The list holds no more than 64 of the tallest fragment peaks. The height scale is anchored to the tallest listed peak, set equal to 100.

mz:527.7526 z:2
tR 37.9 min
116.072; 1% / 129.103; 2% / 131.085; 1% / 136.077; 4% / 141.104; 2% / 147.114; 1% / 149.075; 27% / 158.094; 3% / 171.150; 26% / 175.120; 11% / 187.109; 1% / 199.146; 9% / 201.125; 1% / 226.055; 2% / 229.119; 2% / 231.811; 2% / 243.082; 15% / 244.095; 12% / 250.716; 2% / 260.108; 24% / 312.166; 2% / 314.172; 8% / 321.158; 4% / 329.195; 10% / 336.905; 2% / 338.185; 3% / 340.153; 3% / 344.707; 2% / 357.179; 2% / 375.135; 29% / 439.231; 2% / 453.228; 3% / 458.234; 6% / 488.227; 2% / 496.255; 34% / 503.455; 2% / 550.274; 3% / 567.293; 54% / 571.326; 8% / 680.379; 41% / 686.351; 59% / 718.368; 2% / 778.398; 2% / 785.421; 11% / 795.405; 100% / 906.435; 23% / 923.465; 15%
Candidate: MQDLAGTYR
Probability correct: 99%
Modifications: none
Elemental formula: C44H71N13O15S
Calculated mass: 1053.4913 Da
Precursor error: -0.6 ppm
Backbone bonds with an ion: 8 of 8
Stretches of unproven order: none
Peak assignments:
- Imm-Y, 136.077
- y1-NH3, 158.094
- y1, 175.120
- internal DL-CO, 201.125
- internal DL, 229.119
- b2-NH3, 243.082
- internal QD, 244.095
- b2, 260.108
- y2-NH3, 321.158
- y2, 338.185
- internal QDL, 357.179
- b3, 375.135
- y3, 439.231
- y8-H2O++, 453.228
- y4, 496.255
- y5, 567.293
- y6, 680.379
- y7, 795.405
- y8-NH3, 906.435
- y8, 923.465

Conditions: The sample originates from Homo sapiens. Fragmentation method: HCD.